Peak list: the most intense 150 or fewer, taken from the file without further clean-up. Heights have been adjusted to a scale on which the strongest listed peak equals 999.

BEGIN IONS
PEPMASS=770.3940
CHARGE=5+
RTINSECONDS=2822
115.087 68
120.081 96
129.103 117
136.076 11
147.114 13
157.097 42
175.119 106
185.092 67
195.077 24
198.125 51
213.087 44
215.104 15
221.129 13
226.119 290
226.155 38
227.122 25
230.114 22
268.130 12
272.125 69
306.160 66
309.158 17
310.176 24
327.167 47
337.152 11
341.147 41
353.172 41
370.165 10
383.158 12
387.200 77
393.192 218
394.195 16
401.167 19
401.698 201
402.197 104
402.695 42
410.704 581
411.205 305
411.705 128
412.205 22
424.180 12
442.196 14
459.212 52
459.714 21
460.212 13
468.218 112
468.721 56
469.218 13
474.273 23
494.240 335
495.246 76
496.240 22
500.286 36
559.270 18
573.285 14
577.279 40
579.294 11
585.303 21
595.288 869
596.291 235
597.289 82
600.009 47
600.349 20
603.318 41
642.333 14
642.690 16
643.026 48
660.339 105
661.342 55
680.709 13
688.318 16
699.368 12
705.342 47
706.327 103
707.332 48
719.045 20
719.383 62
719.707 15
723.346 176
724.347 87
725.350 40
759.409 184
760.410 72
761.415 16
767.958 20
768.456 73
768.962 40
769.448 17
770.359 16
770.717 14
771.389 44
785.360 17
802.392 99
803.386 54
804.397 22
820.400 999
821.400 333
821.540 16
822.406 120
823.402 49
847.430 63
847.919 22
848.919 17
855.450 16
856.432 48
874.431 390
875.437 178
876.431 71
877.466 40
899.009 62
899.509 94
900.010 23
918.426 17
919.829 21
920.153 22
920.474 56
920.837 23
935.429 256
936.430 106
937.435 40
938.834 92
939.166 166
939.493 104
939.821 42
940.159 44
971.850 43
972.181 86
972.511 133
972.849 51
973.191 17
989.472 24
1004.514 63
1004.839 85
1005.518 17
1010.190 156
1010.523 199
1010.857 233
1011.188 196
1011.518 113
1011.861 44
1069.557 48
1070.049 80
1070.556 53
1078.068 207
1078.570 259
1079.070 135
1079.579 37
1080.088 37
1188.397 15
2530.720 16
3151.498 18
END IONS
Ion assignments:
imm(F): 120.08
internal GV-CO: 129.10
internal GV: 157.10
y1: 175.12
internal DP-CO: 185.09
internal PQ-CO: 198.13
internal DP: 213.09
internal VD: 215.10
internal PQ: 226.12
internal PK: 226.16
internal PQ iso1: 227.12
internal QT: 230.11
internal GVD: 272.13
y2: 306.16
internal PQT-H2O: 309.16
internal PQT: 327.17
internal DPQ: 341.15
y6-H2O 2+: 353.17
y3: 393.19
y3 iso1: 394.20
internal EGVD: 401.17
y7-H2O 2+: 401.70
y7-H2O 2+ iso1: 402.20
y7-H2O 2+ iso2: 402.70
y7 2+: 410.70
y7 2+ iso1: 411.21
y7 2+ iso2: 411.71
y7 2+ iso3: 412.21
internal DPQT: 442.20
y8-H2O 2+: 459.21
y8-H2O 2+ iso1: 459.71
y8-H2O 2+ iso2: 460.21
y8 2+: 468.22
y8 2+ iso1: 468.72
y8 2+ iso2: 469.22
internal PKTF: 474.27
y4: 494.24
y4 iso1: 495.25
y5-H2O: 577.28
y5: 595.29
y5 iso1: 596.29
internal PKTFE: 603.32
b15 3+: 642.69
internal PKTFEG: 660.34
internal PKTFEG iso1: 661.34
b16 3+: 680.71
y6-H2O: 705.34
y6-NH3: 706.33
y6-NH3 iso1: 707.33
b17 3+: 719.05
y6: 723.35
y6 iso1: 724.35
y6 iso2: 725.35
b12 2+: 767.96
y7-H2O: 802.39
y7: 820.40
y7 iso1: 821.40
y7 iso2: 822.41
y7 iso3: 823.40
b14 2+: 899.01
b14 2+ iso1: 899.51
b14 2+ iso2: 900.01
y8: 935.43
y8 iso1: 936.43
y8 iso2: 937.44
b24 3+: 971.85
b24 3+ iso1: 972.18
b24 3+ iso2: 972.51
b24 3+ iso3: 972.85
b25 3+: 1010.19
b25 3+ iso1: 1010.52
b25 3+ iso2: 1010.86
b25 3+ iso3: 1011.19
b17-NH3 2+: 1069.56
b17-NH3 2+ iso1: 1070.05
b17-NH3 2+ iso2: 1070.56
b17 2+: 1078.07
b17 2+ iso1: 1078.57
b17 2+ iso2: 1079.07
b17 2+ iso3: 1079.58
Top hit: RRFRKFLVFVANFDENDPKTFEGVDPQTTSMR - very likely
Modifications: none; Chemical formula: C172H263N49O50S; Mass error: +1.9 ppm; Explained intensity: 75%; Protein match: Rab GDP dissociation inhibitor alpha (GDI1, P31150); Residues: 138-169; Species: Homo sapiens; Neutral mass: 3846.934 Da

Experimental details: The sample was taken from Homo sapiens. The sample was digested using trypsin. Peptide fragmentation: HCD.